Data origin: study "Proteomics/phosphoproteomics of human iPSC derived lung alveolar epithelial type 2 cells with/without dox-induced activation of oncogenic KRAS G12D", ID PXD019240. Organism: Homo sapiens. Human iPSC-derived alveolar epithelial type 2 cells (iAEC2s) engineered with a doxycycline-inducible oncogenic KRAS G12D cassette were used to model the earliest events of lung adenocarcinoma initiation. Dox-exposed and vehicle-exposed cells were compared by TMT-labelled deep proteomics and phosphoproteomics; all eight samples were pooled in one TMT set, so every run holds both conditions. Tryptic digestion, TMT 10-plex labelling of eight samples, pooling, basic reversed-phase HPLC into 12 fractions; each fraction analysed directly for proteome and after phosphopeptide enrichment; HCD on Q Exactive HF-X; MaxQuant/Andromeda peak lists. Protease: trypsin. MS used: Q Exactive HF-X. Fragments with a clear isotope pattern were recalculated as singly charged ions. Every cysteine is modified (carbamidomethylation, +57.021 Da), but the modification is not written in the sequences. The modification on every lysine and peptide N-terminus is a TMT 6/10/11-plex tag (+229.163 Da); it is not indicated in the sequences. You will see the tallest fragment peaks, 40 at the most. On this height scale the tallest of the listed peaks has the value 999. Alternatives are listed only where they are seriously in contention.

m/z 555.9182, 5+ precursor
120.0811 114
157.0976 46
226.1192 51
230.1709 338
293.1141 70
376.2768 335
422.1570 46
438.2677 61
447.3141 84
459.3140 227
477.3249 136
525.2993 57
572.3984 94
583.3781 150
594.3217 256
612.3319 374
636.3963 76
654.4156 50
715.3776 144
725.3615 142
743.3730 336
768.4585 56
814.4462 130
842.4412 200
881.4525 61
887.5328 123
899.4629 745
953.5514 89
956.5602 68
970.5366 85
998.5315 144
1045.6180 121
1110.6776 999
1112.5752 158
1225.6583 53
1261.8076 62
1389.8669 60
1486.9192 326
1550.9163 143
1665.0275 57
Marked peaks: 376.2768 y1+ +K; 636.3963 y3+ +LM(+15.99); 1550.9163 y10+; 438.2677 b2+ +AH; 525.2993 b3+ +S; 612.3319 b4+ +S; 743.3730 b5+ +M; 842.4412 b6+ +V; 899.4629 b7+ +G; 998.5315 b8+ +V; 1112.5752 b9+ +N; 1225.6583 b10+ +L; 459.3140 y2-CH4SO+; 572.3984 y3-CH4SO+; 1261.8076 y8-CH4SO+; 1389.8669 y9-CH4SO+; 1486.9192 y10-CH4SO+; 594.3217 b4-H2O+; 725.3615 b5-H2O+; 881.4525 b7-H2O+; 715.3776 a5+; 814.4462 a6+; 970.5366 a8+; 157.0976 internal-VG; 226.1192 internal-PQ; 583.3781 internal-PQK; 654.4156 internal-PQKA; 768.4585 internal-PQKAGG; 120.0811 F immonium; 230.1709 cleaved tag
Putative peptide: AHSSMVGVNLPQKAGGFLM(+15.99)K - firm
Mods: oxidation on M19 | Formula: C115[13C]12H210N29[15N]3O32S2 | Calculated mass: 2774.5544 Da | Share of listed intensity explained: 74% | Bond coverage: 11 of 19 | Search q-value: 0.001 | Measured neutral mass: 2774.555 Da | Order not shown by the fragments: A1-H2, P11-F17, L18-M19